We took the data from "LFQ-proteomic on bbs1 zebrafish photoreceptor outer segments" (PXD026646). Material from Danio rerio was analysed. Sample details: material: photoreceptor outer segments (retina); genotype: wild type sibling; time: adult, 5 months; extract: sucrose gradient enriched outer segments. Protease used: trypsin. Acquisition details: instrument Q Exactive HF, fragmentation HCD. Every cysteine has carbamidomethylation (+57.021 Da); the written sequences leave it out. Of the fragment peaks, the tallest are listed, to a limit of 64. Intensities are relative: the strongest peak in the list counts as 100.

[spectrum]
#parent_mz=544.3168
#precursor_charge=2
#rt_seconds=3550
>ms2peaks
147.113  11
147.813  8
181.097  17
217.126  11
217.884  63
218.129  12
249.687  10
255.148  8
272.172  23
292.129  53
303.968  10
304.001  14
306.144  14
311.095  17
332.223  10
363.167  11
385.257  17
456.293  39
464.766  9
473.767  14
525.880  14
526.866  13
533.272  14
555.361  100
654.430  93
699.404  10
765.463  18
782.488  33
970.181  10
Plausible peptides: {"AAYQVVALPR": "firm, 99%"}
PTMs: none
Chemical formula: C50H82N14O13
Calculated mass: 1086.6186 Da
Intensity explained: 64%
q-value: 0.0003
Protein's organism: Danio rerio
Stretches of unproven order: A1-Y3, P9-R10
Explained peaks: 555.361 [y5]; 654.430 [y6]; 292.129 [int. YQ]; 456.293 [y4]; 782.488 [y7]; 272.172 [y2]; 765.463 [y7-NH3]; 385.257 [y3]; 306.144 [b3]; 533.272 [b5]; 363.167 [int. AYQ]; 464.766 [y8-NH3^2]; 255.148 [y2-NH3]